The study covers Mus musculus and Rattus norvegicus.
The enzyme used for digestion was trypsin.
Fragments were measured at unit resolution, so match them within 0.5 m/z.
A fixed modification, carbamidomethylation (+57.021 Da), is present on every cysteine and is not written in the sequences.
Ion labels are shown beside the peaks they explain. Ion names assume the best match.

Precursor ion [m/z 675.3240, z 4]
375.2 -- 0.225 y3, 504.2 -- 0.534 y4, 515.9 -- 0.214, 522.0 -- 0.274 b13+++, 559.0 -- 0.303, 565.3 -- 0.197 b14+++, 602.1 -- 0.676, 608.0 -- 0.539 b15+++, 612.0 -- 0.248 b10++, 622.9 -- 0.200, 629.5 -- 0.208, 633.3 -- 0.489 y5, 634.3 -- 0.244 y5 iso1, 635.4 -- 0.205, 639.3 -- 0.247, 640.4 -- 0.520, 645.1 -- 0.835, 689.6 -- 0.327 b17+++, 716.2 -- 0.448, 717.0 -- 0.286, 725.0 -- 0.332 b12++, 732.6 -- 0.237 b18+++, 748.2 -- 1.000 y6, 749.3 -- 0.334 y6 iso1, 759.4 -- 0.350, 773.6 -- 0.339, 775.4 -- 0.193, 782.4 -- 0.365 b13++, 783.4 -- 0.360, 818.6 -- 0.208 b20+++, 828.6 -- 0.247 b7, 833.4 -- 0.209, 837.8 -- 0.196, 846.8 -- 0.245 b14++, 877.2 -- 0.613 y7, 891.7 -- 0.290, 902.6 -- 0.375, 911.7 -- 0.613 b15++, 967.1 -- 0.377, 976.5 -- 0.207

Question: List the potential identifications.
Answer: ETIKENIKEHLLDEEEDEEEAR - 0.99

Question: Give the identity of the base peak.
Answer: The peak at m/z 748.2 comes from y6, that is, the last 6 residues (DEEEAR), charge 1+.

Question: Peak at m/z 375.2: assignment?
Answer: Peak at m/z 375.2, assigned y3: the last 3 residues (EAR), charge 1+.